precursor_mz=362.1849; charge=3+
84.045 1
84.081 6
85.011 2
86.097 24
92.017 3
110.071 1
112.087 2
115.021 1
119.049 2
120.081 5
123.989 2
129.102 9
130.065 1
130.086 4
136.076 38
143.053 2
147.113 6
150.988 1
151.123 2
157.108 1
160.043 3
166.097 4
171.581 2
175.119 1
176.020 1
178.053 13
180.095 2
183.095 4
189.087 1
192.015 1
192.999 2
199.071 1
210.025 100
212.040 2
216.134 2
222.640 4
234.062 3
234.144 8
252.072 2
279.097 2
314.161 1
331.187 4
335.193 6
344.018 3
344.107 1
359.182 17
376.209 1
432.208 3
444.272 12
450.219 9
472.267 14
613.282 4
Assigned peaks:
m/z 147.113: y1 +K
m/z 234.144: y2 +S
m/z 335.193: y3 +T
m/z 450.219: y4 +D
m/z 613.282: y5 +Y
m/z 359.182: b2 +RW[Oxidation]
m/z 180.095: b2(2+)
m/z 472.267: b3 +I
m/z 129.102: y1-H2O
m/z 130.086: y1-NH3
m/z 216.134: y2-H2O
m/z 432.208: y4-H2O
m/z 171.581: b2-NH3(2+)
m/z 331.187: a2
m/z 444.272: a3
m/z 189.087: internal-TS
m/z 279.097: internal-YD
m/z 84.081: Imm-K-NH3
m/z 86.097: Imm-L/I
m/z 112.087: Imm-R-NH3
m/z 136.076: Imm-Y
Possible identities:
- RW[Oxidation]IYDTSK [medium, 75%]
Observed mass: 1083.533 Da

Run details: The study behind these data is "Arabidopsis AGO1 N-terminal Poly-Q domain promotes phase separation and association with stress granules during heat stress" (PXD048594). The specimen is from Arabidopsis thaliana. Experimental condition: material: seedlings, GFP immunoprecipitate. Peptides were generated by digestion with trypsin. Note that the instrument was Q Exactive Plus.